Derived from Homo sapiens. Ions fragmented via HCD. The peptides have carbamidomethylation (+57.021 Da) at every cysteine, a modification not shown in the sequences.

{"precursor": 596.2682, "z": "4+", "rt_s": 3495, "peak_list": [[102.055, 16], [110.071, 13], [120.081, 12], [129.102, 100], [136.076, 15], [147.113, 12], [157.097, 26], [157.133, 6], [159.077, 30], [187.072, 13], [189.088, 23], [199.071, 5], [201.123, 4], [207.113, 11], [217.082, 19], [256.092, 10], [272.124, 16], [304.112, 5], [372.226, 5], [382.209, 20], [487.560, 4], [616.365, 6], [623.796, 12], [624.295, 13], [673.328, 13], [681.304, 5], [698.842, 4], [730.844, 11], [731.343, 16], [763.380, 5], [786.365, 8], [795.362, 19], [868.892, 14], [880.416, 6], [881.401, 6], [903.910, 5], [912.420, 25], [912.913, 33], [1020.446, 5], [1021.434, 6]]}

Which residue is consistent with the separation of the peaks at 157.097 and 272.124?
gap=115.027; residue=aspartate (D); residue mass=115.027

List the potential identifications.
GVDASESFEDVGHSSDAREM[Oxidation]LK
Conf.: very high

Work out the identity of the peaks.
{"147.113": "y1", "382.209": "y6++", "623.796": "y11++", "673.328": "y12++", "730.844": "y13++", "487.560": "y13+++", "795.362": "y14++", "868.892": "y15++", "912.420": "y16++", "1020.446": "y18++", "157.097": "b2", "272.124": "b3", "698.842": "y13-CH4SO++", "786.365": "y14-H2O++", "880.416": "y16-CH4SO++", "903.910": "y16-NH3++", "129.102": "a2", "159.077": "internal AS", "187.072": "internal DA", "189.088": "internal SE-CO", "199.071": "internal SE-H2O", "217.082": "internal SE", "304.112": "internal SES", "102.055": "immonium E", "110.071": "immonium H", "120.081": "immonium F", "624.295": "y11++ isotope", "731.343": "y13++ isotope"}

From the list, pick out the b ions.
b2 and b3.

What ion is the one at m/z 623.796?
mz=623.796; ion=y11++; description=the last 11 residues (GHSSDAREMLK), charge 2+

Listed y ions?
y1, y6, y11, y12, y13, y14, y15, y16 and y18.

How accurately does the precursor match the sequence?
Calculation gives m/z 596.2683, hence an error of -0.2 ppm.